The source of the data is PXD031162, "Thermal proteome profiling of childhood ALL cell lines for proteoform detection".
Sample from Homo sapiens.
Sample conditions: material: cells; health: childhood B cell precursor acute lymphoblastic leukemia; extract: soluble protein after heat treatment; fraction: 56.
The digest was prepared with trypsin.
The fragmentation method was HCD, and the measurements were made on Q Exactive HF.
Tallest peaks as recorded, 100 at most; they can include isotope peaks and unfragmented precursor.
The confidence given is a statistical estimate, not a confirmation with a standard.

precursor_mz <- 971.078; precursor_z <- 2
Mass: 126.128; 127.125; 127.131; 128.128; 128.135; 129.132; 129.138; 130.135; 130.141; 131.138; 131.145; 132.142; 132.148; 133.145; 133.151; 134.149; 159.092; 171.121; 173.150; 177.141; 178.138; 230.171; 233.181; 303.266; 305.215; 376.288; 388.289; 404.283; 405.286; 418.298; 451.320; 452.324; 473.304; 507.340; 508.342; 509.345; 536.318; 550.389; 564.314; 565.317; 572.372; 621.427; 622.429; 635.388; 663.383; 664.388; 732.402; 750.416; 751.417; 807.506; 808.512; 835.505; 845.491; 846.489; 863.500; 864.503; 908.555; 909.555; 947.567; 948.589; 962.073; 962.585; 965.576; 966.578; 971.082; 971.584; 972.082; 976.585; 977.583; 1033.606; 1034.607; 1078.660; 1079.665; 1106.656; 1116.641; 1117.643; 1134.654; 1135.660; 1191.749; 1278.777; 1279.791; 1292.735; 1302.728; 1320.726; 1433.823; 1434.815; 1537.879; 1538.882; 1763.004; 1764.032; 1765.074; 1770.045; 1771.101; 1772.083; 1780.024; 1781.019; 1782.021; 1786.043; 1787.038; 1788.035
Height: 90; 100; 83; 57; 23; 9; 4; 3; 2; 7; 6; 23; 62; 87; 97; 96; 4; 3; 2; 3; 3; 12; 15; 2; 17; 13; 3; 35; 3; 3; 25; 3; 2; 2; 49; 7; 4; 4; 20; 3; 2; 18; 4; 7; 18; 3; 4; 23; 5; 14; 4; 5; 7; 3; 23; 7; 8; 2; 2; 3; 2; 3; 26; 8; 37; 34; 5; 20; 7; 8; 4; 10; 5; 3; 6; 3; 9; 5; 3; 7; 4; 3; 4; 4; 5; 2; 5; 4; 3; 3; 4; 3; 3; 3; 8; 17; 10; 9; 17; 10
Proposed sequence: [TMTpro]-VC[Carbamidomethyl]VSLLGTWIGK[TMTpro] (99%)
Calculated mass: 1940.1414 Da
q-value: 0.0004
Protein match: (E3-independent) E2 ubiquitin-conjugating enzyme (UBE2O, Q9C0C9)
Location: 1039-1050
Neutral mass: 1940.141 Da
Residues whose order the peaks leave open: none
Assignments:
126.128,tag reporter
127.125,tag reporter
127.131,tag reporter
128.128,tag reporter
128.135,tag reporter
129.132,tag reporter
129.138,tag reporter
130.135,tag reporter
130.141,tag reporter
131.138,tag reporter
131.145,tag reporter
132.142,tag reporter
132.148,tag reporter
133.145,tag reporter
133.151,tag reporter
134.149,tag reporter
159.092,imm. W
305.215,whole tag
376.288,a1
404.283,b1
405.286,b1 iso1
451.320,y1
452.324,y1 iso1
508.342,y2
509.345,y2 iso1
536.318,a2
564.314,b2
565.317,b2 iso1
621.427,y3
622.429,y3 iso1
635.388,a3
663.383,b3
664.388,b3 iso1
732.402,b4-H2O
750.416,b4
751.417,b4 iso1
807.506,y4
808.512,y4 iso1
835.505,a5
845.491,b5-H2O
846.489,b5-H2O iso1
863.500,b5
864.503,b5 iso1
908.555,y5
909.555,y5 iso1
947.567,y6-H2O
948.589,a6
962.073,prec-H2O^2
965.576,y6
966.578,y6 iso1
971.082,prec^2
971.584,prec^2 iso1
972.082,prec^2 iso2
976.585,b6
977.583,b6 iso1
1033.606,b7
1034.607,b7 iso1
1078.660,y7
1079.665,y7 iso1
1106.656,a8
1116.641,b8-H2O
1117.643,b8-H2O iso1
1134.654,b8
1135.660,b8 iso1
1191.749,y8
1278.777,y9
1279.791,y9 iso1
1292.735,a9
1302.728,b9-H2O
1320.726,b9
1433.823,b10
1434.815,b10 iso1
1537.879,y11
1538.882,y11 iso1